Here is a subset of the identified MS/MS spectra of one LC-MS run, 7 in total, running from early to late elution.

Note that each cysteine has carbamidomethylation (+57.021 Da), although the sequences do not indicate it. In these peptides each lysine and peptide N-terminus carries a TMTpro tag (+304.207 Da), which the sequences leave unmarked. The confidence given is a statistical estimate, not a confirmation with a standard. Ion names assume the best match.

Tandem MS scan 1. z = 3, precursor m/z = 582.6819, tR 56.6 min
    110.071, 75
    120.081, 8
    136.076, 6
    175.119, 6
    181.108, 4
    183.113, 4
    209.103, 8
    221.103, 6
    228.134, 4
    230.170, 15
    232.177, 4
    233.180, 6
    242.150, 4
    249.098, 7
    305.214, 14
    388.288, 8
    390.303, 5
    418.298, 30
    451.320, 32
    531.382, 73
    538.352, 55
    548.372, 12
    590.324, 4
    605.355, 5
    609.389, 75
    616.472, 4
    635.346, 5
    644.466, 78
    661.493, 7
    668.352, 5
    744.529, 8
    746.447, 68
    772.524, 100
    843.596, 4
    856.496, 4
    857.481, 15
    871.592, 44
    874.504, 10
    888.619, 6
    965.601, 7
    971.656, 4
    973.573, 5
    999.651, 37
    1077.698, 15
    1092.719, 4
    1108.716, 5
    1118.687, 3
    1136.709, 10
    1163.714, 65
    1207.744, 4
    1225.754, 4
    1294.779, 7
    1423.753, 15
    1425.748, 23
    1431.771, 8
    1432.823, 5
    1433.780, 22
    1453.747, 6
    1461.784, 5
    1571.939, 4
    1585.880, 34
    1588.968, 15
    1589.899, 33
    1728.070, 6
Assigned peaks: 120.081 immonium F, 175.119 y1, 305.214 whole tag, 668.352 y5, 965.601 b3, 1207.744 b5-H2O, 1225.754 b5
Candidates: {"KNNIFAQFR": 0.90}
Molecular formula: C68[13C]14H130N18[15N]4O19
Intensity explained: 4%
Bond coverage: 4 of 8
Neutral mass: 1745.024 Da

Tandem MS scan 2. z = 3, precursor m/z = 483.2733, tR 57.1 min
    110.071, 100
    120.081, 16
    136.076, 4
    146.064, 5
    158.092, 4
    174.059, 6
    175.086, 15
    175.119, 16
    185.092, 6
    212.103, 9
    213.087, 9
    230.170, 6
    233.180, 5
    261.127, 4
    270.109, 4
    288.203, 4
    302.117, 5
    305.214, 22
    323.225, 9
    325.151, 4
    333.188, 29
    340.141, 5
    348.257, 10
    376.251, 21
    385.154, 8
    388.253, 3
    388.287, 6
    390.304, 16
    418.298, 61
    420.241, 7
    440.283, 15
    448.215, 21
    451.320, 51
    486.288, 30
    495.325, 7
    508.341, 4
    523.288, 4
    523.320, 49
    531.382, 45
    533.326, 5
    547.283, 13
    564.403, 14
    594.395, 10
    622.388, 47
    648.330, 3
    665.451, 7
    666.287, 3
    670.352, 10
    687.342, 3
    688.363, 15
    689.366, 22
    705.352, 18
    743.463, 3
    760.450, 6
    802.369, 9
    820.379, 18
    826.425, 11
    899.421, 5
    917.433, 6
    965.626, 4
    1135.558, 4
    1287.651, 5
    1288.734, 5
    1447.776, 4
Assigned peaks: 158.092 y1-NH3, 175.119 y1, 270.109 int(PDG), 305.214 whole tag, 333.188 y3, 390.304 a1, 418.298 b1, 448.215 y4, 531.382 b2, 547.283 y5, 648.330 y6, 687.342 y7-H2O, 705.352 y7, 743.463 b4, 802.369 y8-H2O, 820.379 y8, 899.421 y9-H2O, 917.433 y9
Candidates: {"ILPDGTVDGTR": 0.99}
Molecular formula: C56[13C]7H107N15[15N]2O21
Intensity explained: 33%
Bond coverage: 9 of 10
Neutral mass: 1446.798 Da

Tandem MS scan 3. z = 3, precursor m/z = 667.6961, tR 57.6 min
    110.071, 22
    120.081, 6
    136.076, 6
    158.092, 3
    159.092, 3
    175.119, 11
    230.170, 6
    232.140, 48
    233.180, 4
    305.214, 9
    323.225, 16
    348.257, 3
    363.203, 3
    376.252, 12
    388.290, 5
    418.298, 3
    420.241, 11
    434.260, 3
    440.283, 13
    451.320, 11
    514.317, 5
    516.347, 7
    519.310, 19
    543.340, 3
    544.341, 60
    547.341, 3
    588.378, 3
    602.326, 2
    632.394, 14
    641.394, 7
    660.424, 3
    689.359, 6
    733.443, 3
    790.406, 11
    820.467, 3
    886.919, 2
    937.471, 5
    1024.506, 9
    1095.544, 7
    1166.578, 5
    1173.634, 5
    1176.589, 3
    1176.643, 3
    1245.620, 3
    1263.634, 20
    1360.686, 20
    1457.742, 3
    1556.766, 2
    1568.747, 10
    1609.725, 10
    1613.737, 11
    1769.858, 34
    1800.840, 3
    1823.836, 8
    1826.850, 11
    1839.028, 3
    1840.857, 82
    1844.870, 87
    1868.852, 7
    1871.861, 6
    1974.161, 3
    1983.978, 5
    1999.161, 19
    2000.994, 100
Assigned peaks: 120.081 immonium F, 158.092 y1-NH3, 175.119 y1, 305.214 whole tag, 348.257 a1, 363.203 int(PAPP), 376.252 b1, 516.347 a3, 544.341 b3, 602.326 y5, 641.394 b4, 689.359 y6, 790.406 y7, 937.471 y8, 1024.506 y9, 1095.544 y10, 1166.578 y11, 1245.620 y12-H2O, 1263.634 y12, 1360.686 y13, 1457.742 y14
Candidates: {"APAPPPAASFTSAEVQR": 0.99}
Molecular formula: C83[13C]7H142N22[15N]2O27
Intensity explained: 25%
Bond coverage: 12 of 16
Neutral mass: 2000.066 Da

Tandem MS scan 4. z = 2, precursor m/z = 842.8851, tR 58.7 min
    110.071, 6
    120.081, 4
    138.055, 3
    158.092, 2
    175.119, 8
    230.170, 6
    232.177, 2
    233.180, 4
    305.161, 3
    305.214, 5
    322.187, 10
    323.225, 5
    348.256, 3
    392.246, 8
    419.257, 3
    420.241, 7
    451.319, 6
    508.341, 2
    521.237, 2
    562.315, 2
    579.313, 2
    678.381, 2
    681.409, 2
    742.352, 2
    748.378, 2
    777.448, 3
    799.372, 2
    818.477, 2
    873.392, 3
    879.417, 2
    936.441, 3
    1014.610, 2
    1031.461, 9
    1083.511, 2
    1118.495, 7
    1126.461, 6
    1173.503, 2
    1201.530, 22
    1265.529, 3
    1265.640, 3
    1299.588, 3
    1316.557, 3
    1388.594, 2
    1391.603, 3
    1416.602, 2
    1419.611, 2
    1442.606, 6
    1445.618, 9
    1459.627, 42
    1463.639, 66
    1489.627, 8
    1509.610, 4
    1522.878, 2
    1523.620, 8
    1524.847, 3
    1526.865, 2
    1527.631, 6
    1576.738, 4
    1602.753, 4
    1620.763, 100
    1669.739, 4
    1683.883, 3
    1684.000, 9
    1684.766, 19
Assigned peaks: 120.081 immonium F, 158.092 y1-NH3, 175.119 y1, 305.161 y2-NH3, 305.214 whole tag, 322.187 y2, 392.246 a1, 420.241 b1, 521.237 y4-NH3, 742.352 y6, 748.378 b5-CH4SO, 873.392 y7, 879.417 b6-CH4SO, 936.441 b7-CH4SO, 1031.461 y9, 1083.511 b8-CH4SO, 1118.495 y10, 1201.530 y11-CH4SO, 1265.529 y11, 1299.588 b10-CH4SO, 1684.766 prec
Candidates: {"DM[+15.9949]SGTMGFSEFR": 0.90}
Molecular formula: C65[13C]7H110N16[15N]2O24S2
Intensity explained: 26%
Bond coverage: 7 of 11
Neutral mass: 1683.756 Da

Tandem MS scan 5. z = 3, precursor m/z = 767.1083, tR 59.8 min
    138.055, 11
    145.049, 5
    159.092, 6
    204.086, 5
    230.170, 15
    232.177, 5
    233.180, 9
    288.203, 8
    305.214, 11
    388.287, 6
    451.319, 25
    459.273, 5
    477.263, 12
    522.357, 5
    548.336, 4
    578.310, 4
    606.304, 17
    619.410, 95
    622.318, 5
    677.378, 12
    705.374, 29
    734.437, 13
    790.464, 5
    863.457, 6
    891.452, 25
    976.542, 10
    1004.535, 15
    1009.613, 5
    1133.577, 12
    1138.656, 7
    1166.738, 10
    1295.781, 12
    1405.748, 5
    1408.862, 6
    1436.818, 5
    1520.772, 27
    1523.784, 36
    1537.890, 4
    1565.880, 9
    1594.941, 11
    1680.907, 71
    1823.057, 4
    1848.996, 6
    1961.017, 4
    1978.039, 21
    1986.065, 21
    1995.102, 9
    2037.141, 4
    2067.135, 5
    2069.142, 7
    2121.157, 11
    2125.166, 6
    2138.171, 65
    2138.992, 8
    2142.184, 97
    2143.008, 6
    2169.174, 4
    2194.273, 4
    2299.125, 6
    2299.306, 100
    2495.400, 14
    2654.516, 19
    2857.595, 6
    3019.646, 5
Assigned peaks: 159.092 immonium W, 305.214 whole tag, 451.319 y1, 477.263 b2, 522.357 y2, 578.310 a3, 606.304 b3, 619.410 y3, 677.378 a4, 705.374 b4, 734.437 y4, 790.464 int(IEKD), 863.457 a5, 891.452 b5, 976.542 a6, 1004.535 b6, 1133.577 b7, 1166.738 y5, 1295.781 y6, 1408.862 y7, 1537.890 a8, 1565.880 b8, 1594.941 y8, 1680.907 b9, 1823.057 y10, 1848.996 b11, 2299.306 prec
Candidates: {"GDEVWIEKDPAK": 0.99}
Molecular formula: C86[13C]21H170N18[15N]6O30
Intensity explained: 52%
Bond coverage: 10 of 11
Neutral mass: 2298.303 Da

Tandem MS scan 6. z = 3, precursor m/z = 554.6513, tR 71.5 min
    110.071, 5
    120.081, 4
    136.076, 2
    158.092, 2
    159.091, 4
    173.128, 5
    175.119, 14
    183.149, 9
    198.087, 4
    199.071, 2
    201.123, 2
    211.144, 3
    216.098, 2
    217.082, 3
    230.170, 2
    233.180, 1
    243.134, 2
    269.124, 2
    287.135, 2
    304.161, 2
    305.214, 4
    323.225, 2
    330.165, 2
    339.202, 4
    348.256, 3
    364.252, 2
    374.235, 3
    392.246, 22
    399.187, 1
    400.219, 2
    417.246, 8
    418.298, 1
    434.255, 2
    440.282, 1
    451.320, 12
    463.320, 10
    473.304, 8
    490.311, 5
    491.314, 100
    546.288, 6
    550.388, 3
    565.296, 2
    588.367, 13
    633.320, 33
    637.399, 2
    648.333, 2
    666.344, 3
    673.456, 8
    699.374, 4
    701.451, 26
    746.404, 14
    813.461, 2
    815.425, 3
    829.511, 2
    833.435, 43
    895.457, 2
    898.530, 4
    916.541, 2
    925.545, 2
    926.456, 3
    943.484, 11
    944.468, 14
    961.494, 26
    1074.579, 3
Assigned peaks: 158.092 y1-NH3, 173.128 int(SL-CO), 175.119 y1, 183.149 int(PI-CO), 198.087 int(QS-H2O), 199.071 int(SE-H2O), 201.123 int(SL), 211.144 int(PI), 216.098 int(QS), 217.082 int(SE), 243.134 int(EL), 287.135 y2-NH3, 304.161 y2, 305.214 whole tag, 330.165 int(LSE), 339.202 int(PIQ), 364.252 a1, 392.246 b1, 400.219 y3-NH3, 417.246 y3, 463.320 a2, 473.304 b2-H2O, 491.314 b2, 546.288 y4, 588.367 b3, 633.320 y5, 673.456 a4, 701.451 b4, 746.404 y6, 815.425 y7-H2O, 829.511 b5, 833.435 y7, 898.530 b6-H2O, 916.541 b6, 943.484 y8-H2O, 944.468 y8-NH3, 961.494 y8, 1074.579 y9
Candidates: {"SVPIQSLSELER": 0.99}
Molecular formula: C66[13C]7H125N17[15N]2O24
Intensity explained: 85%
Bond coverage: 11 of 11
Neutral mass: 1660.932 Da

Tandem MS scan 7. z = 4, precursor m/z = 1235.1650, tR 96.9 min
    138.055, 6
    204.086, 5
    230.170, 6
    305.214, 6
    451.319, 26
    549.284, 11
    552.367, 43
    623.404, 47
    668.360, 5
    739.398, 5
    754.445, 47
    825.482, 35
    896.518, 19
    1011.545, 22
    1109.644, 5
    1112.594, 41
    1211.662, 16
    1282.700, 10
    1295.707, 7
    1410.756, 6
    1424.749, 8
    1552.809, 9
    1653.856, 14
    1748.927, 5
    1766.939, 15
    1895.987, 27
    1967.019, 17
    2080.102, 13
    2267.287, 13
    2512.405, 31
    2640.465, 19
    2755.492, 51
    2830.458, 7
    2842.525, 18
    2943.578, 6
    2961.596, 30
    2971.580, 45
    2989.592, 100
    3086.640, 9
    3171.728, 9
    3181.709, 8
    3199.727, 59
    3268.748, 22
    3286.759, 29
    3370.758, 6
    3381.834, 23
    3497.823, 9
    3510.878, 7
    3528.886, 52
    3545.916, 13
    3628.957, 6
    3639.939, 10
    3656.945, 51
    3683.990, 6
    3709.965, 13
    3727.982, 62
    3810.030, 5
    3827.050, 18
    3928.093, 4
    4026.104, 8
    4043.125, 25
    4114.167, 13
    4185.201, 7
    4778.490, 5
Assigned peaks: 305.214 whole tag, 451.319 y1, 549.284 b2, 552.367 y2, 623.404 y3, 668.360 int(PISLEQ), 754.445 y4, 825.482 y5, 896.518 y6, 1011.545 y7, 1109.644 b4, 1112.594 y8, 1211.662 y9, 1282.700 y10, 1410.756 y11, 1748.927 b10-NH3, 2080.102 y17-NH3, 2842.525 y21-NH3, 2971.580 b18-NH3, 3181.709 b20-NH3, 3268.748 b21-NH3, 3381.834 b22-NH3, 3510.878 b23-NH3, 3709.965 b25-NH3
Candidates: {"EDQKGQEQTIEALKQDSFPISLEQAVTDAAMATK": 0.90}
Molecular formula: C190[13C]28H358N46[15N]8O71S
Intensity explained: 39%
Bond coverage: 13 of 33
Neutral mass: 4936.631 Da

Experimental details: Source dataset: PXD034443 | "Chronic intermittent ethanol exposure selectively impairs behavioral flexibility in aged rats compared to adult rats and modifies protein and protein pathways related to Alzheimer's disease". The sample was sourced from Rattus norvegicus. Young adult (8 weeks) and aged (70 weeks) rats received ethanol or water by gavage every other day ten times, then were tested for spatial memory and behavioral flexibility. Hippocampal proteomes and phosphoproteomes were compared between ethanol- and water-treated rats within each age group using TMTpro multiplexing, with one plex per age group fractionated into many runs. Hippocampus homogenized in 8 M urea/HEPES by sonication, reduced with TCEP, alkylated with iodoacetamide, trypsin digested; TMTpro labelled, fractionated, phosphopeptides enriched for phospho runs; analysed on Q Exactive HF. Recorded for this sample: material: hippocampus; time: aged (70 weeks old at start); tmt mix: ethanol gavage and water gavage rats; fraction: 23. The sample was digested using trypsin. Instrument: Q Exactive HF.